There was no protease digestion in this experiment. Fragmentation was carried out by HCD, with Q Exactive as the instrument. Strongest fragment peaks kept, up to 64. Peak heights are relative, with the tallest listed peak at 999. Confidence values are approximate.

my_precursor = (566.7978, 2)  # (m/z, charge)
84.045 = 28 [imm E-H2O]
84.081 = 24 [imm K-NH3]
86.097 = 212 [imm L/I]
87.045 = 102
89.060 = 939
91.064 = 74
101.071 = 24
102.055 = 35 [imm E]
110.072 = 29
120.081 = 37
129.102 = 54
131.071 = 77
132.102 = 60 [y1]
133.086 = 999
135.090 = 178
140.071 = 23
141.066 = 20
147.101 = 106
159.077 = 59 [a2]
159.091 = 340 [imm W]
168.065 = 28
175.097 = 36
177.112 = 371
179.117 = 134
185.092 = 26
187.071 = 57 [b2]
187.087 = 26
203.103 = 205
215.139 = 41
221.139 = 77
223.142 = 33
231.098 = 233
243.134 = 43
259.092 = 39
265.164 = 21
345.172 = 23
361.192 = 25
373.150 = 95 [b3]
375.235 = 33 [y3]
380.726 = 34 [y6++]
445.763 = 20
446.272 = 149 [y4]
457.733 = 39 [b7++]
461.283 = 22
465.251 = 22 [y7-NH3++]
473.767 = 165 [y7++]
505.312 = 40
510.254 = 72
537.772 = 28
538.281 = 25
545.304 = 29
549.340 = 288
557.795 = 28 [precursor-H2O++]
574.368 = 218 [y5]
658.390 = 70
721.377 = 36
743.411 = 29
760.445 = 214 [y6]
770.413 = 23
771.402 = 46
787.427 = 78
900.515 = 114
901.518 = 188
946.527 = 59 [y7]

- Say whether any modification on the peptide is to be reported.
  None.

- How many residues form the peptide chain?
  9 residues.

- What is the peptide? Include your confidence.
  GEWWKARSL
Assignment confidence: 0.99

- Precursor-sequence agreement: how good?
  Using the theoretical m/z of 566.7985, one obtains an error of -1.3 ppm.

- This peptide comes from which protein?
  Tyrosine-protein kinase HCK (HCK, P08631), residues 112 to 120.

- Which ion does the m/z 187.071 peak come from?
  m/z: 187.071 | Ion: b2 | Description: the first 2 residues (GE), charge 1+